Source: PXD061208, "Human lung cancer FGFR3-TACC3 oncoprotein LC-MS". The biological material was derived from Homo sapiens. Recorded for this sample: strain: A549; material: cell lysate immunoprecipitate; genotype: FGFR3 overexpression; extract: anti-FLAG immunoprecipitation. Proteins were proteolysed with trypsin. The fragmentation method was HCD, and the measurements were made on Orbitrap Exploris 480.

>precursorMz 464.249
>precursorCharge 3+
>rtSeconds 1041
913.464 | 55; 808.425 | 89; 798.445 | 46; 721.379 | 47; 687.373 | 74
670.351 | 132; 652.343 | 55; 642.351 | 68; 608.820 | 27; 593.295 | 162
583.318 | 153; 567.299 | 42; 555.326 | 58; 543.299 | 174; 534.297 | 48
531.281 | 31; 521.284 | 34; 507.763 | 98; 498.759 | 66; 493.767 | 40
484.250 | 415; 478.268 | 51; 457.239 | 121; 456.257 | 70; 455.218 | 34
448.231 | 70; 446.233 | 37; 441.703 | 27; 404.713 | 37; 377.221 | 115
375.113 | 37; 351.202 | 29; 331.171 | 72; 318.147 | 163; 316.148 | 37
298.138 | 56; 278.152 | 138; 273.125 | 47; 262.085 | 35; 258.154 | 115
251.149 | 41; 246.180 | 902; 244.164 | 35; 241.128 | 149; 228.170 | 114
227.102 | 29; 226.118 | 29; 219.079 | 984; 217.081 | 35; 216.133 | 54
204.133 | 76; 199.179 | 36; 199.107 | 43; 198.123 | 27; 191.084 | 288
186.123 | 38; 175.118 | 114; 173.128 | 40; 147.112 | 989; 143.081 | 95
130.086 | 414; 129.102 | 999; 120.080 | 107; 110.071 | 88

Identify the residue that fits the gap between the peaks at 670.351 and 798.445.
Observed difference: 128.094. Matching residue: lysine (K). Residue mass: 128.095.

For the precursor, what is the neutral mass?
1389.725 Da; that is (m/z − 1.00728) times 3.

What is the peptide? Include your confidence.
  TRPEVSKDTVMK, probability 99%

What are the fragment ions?
129.102	y1-H2O+
130.086	y1-NH3+
147.112	y1+
241.128	b2-NH3+
258.154	b2+
278.152	y2+
298.138	internal EVS-H2O
316.148	internal EVS
377.221	y3+
404.713	y7++
448.231	b8-H2O++
456.257	a4+
457.239	b8++
478.268	y4+
484.250	b4+
498.759	b9-H2O++
507.763	b9++
555.326	a5+
567.299	y10++
583.318	b5+
593.295	y5+
642.351	a6+
652.343	b6-H2O+
670.351	b6+
798.445	b7+
808.425	y7+
913.464	b8+